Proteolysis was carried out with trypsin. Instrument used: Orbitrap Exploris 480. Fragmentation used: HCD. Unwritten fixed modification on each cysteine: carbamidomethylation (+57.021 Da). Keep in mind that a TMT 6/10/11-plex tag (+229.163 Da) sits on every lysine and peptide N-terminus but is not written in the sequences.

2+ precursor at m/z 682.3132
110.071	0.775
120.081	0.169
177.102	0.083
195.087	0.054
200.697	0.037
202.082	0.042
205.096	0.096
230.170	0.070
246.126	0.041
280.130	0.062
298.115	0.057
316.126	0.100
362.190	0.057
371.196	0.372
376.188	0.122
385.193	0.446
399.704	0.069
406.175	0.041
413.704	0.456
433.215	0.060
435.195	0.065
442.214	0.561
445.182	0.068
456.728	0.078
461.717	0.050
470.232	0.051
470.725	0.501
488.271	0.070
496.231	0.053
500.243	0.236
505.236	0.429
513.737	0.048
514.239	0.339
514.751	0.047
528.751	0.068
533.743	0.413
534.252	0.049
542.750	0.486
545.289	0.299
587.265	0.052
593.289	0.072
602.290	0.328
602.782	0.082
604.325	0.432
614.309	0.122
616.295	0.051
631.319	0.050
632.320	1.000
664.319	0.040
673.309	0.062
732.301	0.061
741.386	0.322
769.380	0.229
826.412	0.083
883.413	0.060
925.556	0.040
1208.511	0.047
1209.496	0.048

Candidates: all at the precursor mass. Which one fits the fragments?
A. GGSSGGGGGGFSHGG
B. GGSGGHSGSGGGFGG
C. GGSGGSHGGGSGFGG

C, peptide GGSGGSHGGGSGFGG. b and y ions matched to peaks: 3 for A, 10 for B and 15 for C.

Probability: 99%
What each peak is:
b6: 632.320
immonium H: 110.071
b9(2+): 442.214
b10(2+): 470.725
b12(2+): 542.750
b8(2+): 413.704
b7(2+): 385.193
a6: 604.325
b11-H2O(2+): 505.236
b12-H2O(2+): 533.743
b11(2+): 514.239
a7: 741.386
b5: 545.289
b7: 769.380
immonium F: 120.081
b7-H2O(2+): 376.188
b6-H2O: 614.309
int GF: 205.096
int GF-CO: 177.102
b8: 826.412
b4: 488.271
whole tag: 230.170
y3: 280.130
parent-H2O(2+): 673.309
y9: 732.301
b9-H2O(2+): 433.215
b9: 883.413
int HG: 195.087
b13(2+): 616.295
b10-H2O(2+): 461.717
int GSG: 202.082
y5-H2O: 406.175